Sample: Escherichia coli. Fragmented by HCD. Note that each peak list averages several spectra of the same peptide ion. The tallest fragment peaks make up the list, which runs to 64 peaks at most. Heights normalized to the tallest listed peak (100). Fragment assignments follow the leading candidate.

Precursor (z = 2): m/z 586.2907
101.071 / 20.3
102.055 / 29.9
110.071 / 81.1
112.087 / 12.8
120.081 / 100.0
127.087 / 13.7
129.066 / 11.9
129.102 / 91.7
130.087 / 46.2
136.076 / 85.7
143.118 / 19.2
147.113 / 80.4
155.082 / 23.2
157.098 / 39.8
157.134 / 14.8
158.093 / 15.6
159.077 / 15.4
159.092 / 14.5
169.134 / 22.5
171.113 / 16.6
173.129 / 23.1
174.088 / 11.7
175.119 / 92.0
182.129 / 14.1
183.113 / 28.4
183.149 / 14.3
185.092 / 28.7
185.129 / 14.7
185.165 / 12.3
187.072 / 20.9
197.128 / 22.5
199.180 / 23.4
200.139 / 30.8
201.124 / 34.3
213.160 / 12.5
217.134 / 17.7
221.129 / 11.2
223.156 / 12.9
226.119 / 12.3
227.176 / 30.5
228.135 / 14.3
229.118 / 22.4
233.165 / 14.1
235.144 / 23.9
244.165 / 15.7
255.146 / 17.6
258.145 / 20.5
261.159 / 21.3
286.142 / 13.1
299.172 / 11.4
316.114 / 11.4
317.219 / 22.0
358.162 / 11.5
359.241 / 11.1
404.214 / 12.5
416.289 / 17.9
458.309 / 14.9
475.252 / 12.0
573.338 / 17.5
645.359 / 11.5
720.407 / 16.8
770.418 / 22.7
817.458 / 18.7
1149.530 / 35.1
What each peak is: 175.119 (y1) | 359.241 (y3) | 458.309 (y4) | 573.338 (y5) | 720.407 (y6) | 817.458 (y7) | 158.093 (y1-NH3) | 102.055 (immonium E) | 112.087 (immonium R-NH3) | 120.081 (immonium F)
Peptide matches:
  E[-18.0106]NEPFDVALR [0.99]
Modified residues: cyclisation to pyroglutamate on E1
Chemical formula: C52H78N14O17
Calculated mass: 1170.5669 Da
Cleavages seen: 6 of 9
Organism: Escherichia coli
Residues the ladder does not order: E1-E3, A8-L9